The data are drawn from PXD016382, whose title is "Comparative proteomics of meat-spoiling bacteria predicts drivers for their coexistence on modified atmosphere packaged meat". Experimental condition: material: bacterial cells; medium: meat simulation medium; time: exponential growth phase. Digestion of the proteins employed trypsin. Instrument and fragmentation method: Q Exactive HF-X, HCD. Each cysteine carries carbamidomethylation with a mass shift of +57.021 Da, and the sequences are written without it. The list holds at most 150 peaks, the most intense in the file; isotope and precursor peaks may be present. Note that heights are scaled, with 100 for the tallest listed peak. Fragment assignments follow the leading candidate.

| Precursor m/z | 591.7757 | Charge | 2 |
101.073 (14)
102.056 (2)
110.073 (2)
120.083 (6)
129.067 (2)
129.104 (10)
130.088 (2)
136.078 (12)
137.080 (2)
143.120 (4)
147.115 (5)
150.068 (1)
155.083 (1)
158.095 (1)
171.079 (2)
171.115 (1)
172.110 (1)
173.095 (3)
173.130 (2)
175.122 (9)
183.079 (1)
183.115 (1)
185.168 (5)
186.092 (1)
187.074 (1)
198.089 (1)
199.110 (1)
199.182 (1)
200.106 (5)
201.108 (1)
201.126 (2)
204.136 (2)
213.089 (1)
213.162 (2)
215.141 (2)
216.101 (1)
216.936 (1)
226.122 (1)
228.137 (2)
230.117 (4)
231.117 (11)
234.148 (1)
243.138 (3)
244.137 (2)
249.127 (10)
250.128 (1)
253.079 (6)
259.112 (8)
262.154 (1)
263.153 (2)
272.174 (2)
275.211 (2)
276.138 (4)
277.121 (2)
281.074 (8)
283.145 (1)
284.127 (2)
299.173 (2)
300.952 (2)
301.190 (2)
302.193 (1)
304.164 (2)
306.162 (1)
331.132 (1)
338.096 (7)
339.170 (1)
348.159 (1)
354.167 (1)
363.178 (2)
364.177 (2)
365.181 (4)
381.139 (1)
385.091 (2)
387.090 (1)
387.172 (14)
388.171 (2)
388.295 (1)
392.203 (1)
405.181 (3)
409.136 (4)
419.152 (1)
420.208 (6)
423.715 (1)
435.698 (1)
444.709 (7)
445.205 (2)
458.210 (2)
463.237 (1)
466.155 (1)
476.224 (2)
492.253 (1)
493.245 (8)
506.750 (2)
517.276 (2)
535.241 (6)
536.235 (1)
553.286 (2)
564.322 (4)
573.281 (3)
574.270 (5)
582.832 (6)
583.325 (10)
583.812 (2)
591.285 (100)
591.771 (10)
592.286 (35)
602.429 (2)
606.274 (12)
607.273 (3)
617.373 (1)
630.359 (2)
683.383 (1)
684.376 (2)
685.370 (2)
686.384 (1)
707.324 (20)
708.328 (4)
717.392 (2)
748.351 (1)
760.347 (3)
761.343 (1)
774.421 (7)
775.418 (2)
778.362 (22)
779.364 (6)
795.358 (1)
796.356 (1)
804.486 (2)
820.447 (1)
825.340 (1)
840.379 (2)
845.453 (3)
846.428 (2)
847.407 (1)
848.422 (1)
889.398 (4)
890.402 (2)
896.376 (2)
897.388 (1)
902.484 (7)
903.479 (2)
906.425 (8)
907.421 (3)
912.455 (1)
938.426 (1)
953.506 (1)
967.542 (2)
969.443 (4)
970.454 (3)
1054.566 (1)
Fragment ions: immonium Q at 101.073; a1 at 102.056; immonium F at 120.083; y1-NH3 at 158.095; y1 at 175.122; a2 at 249.127; a2 isotope at 250.128; b2-H2O at 259.112; b2 at 277.121; y2 at 306.162; y6++ at 354.167; b3-H2O at 387.172; b3 at 405.181; y3 at 420.208; y8-H2O++ at 444.709; y8-NH3++ at 445.205; b4-H2O at 458.210; b4 at 476.224; y4 at 535.241; p++ at 591.771; y5 at 606.274; y5 isotope at 607.273; y6 at 707.324; y6 isotope at 708.328; y7-H2O at 760.347; y7 at 778.362; y7 isotope at 779.364; y8-NH3 at 889.398; y8-NH3 isotope at 890.402; y8 at 906.425; y8 isotope at 907.421
Potential peptides:
1. EFQATADNMR (firm, 99%)
Mass error: +19.7 ppm | Bonds covered: 8 of 9 | Order not fixed by the main ion series: E1-F2